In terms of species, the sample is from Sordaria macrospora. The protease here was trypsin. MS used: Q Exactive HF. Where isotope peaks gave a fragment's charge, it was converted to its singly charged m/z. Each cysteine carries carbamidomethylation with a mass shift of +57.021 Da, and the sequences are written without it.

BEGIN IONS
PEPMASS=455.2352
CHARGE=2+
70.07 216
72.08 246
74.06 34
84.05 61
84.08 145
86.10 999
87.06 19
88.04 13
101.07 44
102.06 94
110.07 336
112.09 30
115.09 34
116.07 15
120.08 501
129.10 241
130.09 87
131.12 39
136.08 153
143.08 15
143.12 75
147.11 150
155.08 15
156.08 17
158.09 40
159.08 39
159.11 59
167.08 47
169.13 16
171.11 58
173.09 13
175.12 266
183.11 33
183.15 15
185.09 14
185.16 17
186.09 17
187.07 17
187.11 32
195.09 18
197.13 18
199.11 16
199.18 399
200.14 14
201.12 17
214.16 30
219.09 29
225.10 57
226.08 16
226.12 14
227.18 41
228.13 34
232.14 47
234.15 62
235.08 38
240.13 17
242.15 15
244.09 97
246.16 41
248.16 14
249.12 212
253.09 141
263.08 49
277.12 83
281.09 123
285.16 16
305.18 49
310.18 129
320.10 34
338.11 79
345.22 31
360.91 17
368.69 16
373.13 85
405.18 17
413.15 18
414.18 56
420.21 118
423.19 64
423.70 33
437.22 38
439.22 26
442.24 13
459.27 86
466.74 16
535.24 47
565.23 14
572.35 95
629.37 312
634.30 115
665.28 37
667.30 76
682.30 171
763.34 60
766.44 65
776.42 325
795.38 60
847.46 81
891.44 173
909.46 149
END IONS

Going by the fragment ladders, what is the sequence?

Precursor m/z 455.2352 at 2+ works out to 908.456 Da neutral mass.

Here is the y series, read from the C-terminus and starting from water plus a proton (19.018):
y1 175.12: +156.10 = R
y2 246.16: +71.04 = A
y3 345.22: +99.06 = V
y4 459.27: +114.05 = N
y5 572.35: +113.08 = L/I
y6 629.37: +57.02 = G
y7 766.44: +137.07 = H
Step from the final y ion to the whole peptide (MH+): 143.02 = D with the terminal +27.99

Series: b; read from: N-terminus; start: a proton (1.007):
b? 281.09: +280.08 = a gap of unknown composition
b? 338.11: +57.02 = G
b? 565.23: +227.12 = tentatively A + R, or L/I + N, or Q + V, order unknown
Spacing between the final b ion and MH+ minus water: 326.22 = a gap of unknown composition

Peptide match (fo)-DHGLNVAR; calc. mass 908.446 Da. The masses do not tell L from I, so that choice is not read from the ladders.

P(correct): 85%
Marked peaks: [(72.08, "imm(V)"), (86.10, "imm(L/I)"), (87.06, "imm(N)"), (88.04, "imm(D)"), (110.07, "imm(H)"), (112.09, "imm(R-NH3)"), (158.09, "y1-NH3"), (175.12, "y1"), (246.16, "y2"), (253.09, "a2"), (263.08, "b2-H2O"), (281.09, "b2"), (285.16, "internal GLN"), (320.10, "b3-H2O"), (338.11, "b3"), (345.22, "y3"), (442.24, "y4-NH3"), (459.27, "y4"), (565.23, "b5"), (572.35, "y5"), (629.37, "y6"), (766.44, "y7"), (909.46, "p")]